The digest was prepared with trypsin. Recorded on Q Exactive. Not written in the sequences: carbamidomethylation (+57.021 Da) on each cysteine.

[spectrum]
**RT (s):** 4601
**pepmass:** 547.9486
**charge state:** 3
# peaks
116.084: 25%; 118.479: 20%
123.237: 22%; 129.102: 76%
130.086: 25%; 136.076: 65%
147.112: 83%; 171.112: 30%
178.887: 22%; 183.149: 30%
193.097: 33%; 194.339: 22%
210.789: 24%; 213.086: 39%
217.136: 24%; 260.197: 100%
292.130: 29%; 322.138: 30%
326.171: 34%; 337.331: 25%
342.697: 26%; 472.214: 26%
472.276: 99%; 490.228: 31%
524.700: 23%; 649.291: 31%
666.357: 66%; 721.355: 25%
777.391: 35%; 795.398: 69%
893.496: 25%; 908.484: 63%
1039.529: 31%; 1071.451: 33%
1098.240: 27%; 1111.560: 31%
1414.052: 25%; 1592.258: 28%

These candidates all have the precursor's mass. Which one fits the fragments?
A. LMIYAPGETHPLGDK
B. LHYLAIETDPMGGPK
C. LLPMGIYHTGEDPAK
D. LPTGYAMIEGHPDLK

Option: D; peptide: LPTGYAMIEGHPDLK. The number of matched b and y ions is 2 for A, 1 for B, 1 for C and 7 for D.

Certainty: 0.99
Labelled peaks:
* 147.112 = y1 +K
* 260.197 = y2 +L
* 472.276 = y4 +PD
* 666.357 = y6 +GH
* 795.398 = y7 +E
* 908.484 = y8 +I
* 1039.529 = y9 +M
* 129.102 = y1-18
* 130.086 = y1-17
* 777.391 = y7-18
* 183.149 = a2
* 213.086 = int. PD
* 292.130 = int. GYA
* 322.138 = int. TGY
* 326.171 = int. PDL
* 490.228 = int. PTGYA
* 136.076 = imm(Y)